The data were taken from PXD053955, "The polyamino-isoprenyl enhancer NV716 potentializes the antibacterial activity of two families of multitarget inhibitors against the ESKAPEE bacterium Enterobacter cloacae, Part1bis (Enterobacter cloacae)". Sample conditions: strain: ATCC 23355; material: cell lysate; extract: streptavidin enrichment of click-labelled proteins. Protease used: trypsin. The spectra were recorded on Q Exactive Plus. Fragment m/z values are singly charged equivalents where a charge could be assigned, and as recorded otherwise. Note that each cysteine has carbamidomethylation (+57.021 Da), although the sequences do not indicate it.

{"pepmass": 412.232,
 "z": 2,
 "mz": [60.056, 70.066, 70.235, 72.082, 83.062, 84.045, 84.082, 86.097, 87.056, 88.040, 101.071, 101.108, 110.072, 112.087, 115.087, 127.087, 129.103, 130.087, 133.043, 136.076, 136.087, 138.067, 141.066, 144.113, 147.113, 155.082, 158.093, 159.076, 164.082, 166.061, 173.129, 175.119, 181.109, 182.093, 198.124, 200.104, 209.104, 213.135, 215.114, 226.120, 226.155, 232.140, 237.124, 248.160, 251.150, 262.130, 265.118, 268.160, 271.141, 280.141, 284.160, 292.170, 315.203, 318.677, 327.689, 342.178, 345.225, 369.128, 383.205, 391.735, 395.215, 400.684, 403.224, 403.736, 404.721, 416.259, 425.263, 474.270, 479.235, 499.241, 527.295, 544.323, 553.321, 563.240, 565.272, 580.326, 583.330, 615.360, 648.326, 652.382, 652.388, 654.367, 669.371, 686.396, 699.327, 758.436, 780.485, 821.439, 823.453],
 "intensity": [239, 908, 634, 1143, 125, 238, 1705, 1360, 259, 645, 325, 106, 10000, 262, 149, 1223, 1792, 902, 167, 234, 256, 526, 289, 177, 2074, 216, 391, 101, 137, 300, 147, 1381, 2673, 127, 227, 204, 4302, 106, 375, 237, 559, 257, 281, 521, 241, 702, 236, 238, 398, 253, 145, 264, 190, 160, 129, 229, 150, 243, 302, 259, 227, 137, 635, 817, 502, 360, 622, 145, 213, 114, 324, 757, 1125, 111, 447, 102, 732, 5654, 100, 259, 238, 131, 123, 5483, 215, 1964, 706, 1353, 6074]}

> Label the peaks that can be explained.
175.119 (y1+ +R), 232.140 (y2+ +G), 345.225 (y3+ +L), 416.259 (y4+ +A), 544.323 (y5+ +Q), 615.360 (y6+ +A), 686.396 (y7+ +A), 209.104 (b2+ +HA), 280.141 (b3+ +A), 479.235 (b5+ +QA), 158.093 (y1-NH3+), 215.114 (y2-NH3+), 527.295 (y5-NH3+), 669.371 (y7-NH3+), 262.130 (b3-H2O+), 181.109 (a2+), 403.224 (parent-H2O++), 823.453 (parent+), 200.104 (internal AQ), 271.141 (internal AAQ), 342.178 (internal AAQA), 84.045 (Imm-Q-NH3), 86.097 (Imm-L/I), 101.071 (Imm-Q), 110.072 (Imm-H), 112.087 (Imm-R-NH3)

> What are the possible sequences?
* HAAQALGR: 0.99